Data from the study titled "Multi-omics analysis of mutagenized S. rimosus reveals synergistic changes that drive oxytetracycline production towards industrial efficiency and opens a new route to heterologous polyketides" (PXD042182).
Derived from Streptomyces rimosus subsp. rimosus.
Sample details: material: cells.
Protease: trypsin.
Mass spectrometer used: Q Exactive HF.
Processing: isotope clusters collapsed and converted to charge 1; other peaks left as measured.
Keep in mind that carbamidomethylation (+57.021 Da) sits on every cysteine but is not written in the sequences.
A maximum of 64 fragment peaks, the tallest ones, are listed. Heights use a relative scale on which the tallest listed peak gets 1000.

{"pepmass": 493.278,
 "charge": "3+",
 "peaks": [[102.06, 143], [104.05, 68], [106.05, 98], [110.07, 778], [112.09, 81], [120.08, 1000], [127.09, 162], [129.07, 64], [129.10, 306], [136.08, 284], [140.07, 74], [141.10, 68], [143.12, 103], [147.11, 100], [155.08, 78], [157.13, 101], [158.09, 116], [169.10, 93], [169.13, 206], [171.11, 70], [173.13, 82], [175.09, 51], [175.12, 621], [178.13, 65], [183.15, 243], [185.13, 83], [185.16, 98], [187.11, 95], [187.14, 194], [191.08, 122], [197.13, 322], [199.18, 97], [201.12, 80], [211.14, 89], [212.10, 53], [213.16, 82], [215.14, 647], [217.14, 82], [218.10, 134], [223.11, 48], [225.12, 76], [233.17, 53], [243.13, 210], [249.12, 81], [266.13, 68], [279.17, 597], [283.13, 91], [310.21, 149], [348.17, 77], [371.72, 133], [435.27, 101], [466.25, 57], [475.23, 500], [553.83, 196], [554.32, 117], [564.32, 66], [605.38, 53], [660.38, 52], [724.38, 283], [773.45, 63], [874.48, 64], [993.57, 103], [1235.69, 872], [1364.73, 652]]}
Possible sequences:
  LEELIRPTGFFR - 99%
Modifications: none
Chemical formula: C69H108N18O18
Monoisotopic mass: 1476.8089 Da
Intensity explained: 42%
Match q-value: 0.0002
Protein: Endonuclease III (pdg, A0ABY3Z225)
Protein positions: 257-268
Ion assignments:
* 102.06 = immonium E
* 112.09 = immonium R-NH3
* 120.08 = immonium F
* 158.09 = y1-NH3
* 175.12 = y1
* 215.14 = a2
* 225.12 = b2-H2O
* 243.13 = b2
* 553.83 = y9 2+
* 724.38 = y6
* 993.57 = y8
* 1235.69 = y10
* 1364.73 = y11